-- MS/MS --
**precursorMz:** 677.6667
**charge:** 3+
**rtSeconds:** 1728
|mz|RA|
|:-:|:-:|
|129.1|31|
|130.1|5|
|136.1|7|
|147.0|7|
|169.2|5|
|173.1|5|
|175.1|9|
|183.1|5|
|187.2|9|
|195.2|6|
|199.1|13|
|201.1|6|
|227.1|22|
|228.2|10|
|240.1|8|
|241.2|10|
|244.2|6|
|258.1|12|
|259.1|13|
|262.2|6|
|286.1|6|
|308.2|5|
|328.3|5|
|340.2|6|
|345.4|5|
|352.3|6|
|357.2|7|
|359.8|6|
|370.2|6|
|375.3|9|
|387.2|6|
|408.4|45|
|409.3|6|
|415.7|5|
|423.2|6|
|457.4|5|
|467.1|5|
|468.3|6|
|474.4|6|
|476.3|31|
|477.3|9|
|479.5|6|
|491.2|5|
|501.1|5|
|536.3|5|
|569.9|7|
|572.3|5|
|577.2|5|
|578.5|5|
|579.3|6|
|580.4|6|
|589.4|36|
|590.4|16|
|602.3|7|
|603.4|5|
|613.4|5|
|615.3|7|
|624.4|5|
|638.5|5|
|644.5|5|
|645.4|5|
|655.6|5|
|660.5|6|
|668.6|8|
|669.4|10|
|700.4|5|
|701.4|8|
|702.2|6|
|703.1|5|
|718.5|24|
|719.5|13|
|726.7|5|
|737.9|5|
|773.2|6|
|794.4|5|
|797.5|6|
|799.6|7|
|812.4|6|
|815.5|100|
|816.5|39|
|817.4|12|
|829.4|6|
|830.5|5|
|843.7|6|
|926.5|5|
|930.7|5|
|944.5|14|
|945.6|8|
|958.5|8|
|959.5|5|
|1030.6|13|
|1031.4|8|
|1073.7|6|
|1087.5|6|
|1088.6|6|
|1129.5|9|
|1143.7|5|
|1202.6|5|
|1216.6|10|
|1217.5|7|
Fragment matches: y1 +R = 175.1; y2 +S = 262.2; y3 +L = 375.3; y4 +T = 476.3; y5 +I = 589.4; y6 +E = 718.5; y7 +P = 815.5; y7^2 = 408.4; y8 +E = 944.5; y9 +E = 1073.7; y10 +E = 1202.6; y13^2 +QEQ = 794.4; b8 = 958.5; b9 +E = 1087.5; b10 +E = 1216.6; y2-H2O = 244.2; y6-H2O = 700.4; y7-H2O = 797.5; b7-NH3 = 812.4; y4+i = 477.3; y5+i = 590.4; y6+i = 719.5; y7+i = 816.5; y8+i = 945.6; b8+i = 959.5; b10+i = 1217.5
Ranked matches: {"VKESQEQEEEPEITLSR": "very high, 99%"}
Precursor error: -1.0 ppm | Intensity explained: 46% | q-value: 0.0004 | Organism: Exaiptasia diaphana | Residues the ladder does not order: V1-S4, Q5-Q7

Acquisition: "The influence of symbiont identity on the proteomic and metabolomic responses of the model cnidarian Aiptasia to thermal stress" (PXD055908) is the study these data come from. organism=Exaiptasia diaphana. For digestion, trypsin was used. Instrument: Orbitrap Fusion Lumos, HCD. Fragments were measured at unit resolution, so match them within 0.5 m/z.